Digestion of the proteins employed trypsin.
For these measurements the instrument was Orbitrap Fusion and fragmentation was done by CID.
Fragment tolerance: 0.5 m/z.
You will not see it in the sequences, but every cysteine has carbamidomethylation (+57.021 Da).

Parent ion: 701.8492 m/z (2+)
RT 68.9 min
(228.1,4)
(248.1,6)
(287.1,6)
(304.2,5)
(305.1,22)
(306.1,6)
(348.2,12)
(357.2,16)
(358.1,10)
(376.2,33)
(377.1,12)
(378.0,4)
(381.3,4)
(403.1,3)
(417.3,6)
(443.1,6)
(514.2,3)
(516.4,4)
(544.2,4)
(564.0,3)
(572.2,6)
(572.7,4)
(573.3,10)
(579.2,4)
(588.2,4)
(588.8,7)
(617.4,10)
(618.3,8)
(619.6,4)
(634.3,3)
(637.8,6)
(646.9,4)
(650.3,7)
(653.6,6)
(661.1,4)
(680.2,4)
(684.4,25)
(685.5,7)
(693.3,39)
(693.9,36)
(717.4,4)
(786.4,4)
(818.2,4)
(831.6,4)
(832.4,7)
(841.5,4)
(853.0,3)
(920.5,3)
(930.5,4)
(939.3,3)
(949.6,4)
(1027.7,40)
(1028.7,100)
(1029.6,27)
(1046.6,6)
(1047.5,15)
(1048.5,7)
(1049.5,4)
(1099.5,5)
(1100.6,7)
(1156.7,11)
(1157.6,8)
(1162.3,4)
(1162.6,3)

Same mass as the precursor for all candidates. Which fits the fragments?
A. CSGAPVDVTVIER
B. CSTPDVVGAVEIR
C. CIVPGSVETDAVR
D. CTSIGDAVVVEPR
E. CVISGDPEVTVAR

(A)

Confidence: high
Fragment matches: y2 = 304.2, y3 = 417.3, y4 = 516.4, y5 = 617.4, y8 = 930.5, y9 = 1027.7, b2 = 248.1, b3 = 305.1, b4 = 376.2, b6 = 572.2, b8 = 786.4, b11 = 1099.5, a4 = 348.2, p-H2O++ = 693.3, b4 M+1 = 377.1